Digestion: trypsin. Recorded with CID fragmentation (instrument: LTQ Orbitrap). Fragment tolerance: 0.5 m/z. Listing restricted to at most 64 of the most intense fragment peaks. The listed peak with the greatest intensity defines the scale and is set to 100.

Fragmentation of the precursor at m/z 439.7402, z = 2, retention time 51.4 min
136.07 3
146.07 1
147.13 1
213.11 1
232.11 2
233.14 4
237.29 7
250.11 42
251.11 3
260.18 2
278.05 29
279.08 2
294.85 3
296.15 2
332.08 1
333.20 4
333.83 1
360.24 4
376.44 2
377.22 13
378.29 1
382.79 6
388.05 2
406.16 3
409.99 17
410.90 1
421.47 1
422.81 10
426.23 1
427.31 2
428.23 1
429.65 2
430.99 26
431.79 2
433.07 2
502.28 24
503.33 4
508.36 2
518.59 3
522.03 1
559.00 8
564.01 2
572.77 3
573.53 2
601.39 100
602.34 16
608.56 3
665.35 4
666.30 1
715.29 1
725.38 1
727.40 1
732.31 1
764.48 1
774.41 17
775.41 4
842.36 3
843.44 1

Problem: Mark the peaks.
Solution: 502.28 y4; 601.39 y5 +V; 382.79 y6 2+ +Y; 278.05 b2 +NY; 377.22 b3 +V; 360.24 b3-NH3; 250.11 a2; 430.99 prec-H2O 2+; 136.07 immonium Y; 378.29 b3 13C; 503.33 y4 13C

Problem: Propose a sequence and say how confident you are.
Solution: NYVNQLK
Reliability: 99%
Not ruled out: none in contention

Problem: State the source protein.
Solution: SCP domain-containing protein (KIW84_015602, A0A9D5BR92, Pisum sativum), residues 38 to 44.

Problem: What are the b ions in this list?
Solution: b2 and b3.

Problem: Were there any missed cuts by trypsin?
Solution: No site was missed.

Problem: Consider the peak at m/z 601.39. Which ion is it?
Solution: m/z 601.39, ion y5, the last 5 residues (VNQLK), charge 1+.